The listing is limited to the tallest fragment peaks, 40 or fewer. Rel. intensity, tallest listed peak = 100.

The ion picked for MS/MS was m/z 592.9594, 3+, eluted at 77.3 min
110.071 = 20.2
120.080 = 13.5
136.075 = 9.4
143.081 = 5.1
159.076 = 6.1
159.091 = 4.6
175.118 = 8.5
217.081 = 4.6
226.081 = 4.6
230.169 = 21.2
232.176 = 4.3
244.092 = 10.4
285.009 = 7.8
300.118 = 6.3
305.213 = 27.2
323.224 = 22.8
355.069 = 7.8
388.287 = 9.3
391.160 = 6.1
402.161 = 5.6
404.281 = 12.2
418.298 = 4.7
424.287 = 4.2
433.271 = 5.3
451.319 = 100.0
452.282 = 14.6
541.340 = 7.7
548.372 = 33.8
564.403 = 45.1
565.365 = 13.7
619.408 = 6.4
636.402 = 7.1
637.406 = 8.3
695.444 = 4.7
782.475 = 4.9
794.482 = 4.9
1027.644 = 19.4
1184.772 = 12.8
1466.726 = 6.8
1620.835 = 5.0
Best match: SANEFSETESMLK(tmtpro)
Reliability: 99%
Modifications: a TMTpro tag on K13
Elemental formula: C69[13C]7H122N16[15N]2O28S
Theoretical neutral mass: 1775.8572 Da
Explained intensity: 40%
Backbone bonds with an ion: 6 of 12
Protein match: Leukotriene A-4 hydrolase (Lta4h, P24527)
Taxon: Mus musculus
Observed mass: 1775.856 Da
Peak assignments: 451.319 y1 | 564.403 y2 | 305.213 cleaved tag | 120.080 immonium F | 159.076 b2 | 391.160 int. NEF | 402.161 b4 | 782.475 y4 | 695.444 y3

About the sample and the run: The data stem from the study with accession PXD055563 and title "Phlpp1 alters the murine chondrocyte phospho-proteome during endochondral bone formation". The biological material was derived from Mus musculus. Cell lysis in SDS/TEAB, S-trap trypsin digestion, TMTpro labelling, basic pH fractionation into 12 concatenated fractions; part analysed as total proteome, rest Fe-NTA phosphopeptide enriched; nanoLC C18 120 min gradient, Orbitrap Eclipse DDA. Conditions of this sample: material: chondrocytes; extract: total protein (unenriched); fraction: 11. Proteins were cut into peptides with trypsin.